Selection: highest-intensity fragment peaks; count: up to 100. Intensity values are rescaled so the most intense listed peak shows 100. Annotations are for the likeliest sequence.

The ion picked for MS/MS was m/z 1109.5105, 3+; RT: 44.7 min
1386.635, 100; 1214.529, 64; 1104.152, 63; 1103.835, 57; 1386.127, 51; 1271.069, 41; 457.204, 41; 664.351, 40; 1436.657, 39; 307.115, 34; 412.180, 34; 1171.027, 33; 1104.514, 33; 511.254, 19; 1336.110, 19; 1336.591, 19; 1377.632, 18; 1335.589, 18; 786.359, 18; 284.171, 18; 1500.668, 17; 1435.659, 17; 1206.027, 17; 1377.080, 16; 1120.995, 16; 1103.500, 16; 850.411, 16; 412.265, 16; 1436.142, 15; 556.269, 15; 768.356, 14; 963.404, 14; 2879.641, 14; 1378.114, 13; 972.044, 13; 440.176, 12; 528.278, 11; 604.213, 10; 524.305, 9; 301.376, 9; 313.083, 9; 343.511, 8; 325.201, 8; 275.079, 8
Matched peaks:
- y2, 284.171
- y3, 412.265
- y5, 664.351
- y8++, 511.254
- y14++, 850.411
- y21++, 1171.027
- y22++, 1214.529
- y23++, 1271.069
- y24++, 1335.589
- y25++, 1386.127
- y26++, 1435.659
- b5, 457.204
- b6, 556.269
- b8, 786.359
- y22-NH3++, 1206.027
- y25-NH3++, 1377.632
- b5-NH3, 440.176
- b8-H2O, 768.356
- a6, 528.278
- precursor-H2O+++, 1103.500
- precursor-NH3+++, 1103.835
- y25++ 13C, 1386.635
Possible identities: {"VGGNEVTELSTGSSGHDSSLFEDKNDHDKHK": "high, 90%"}
PTMs: none
Calculated monoisotopic mass: 3325.5083 Da
Explained intensity: 61%
From protein: Bromodomain-containing protein 7 (BRD7, Q9NPI1)
Organism: Homo sapiens
Residues the ladder does not order: V1-E5, T11-D17, S18-D23, K24-D26, H27-D28, H30-K31

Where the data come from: This one is from Homo sapiens. Enzymatic digestion was performed using trypsin. The fragments were produced by HCD.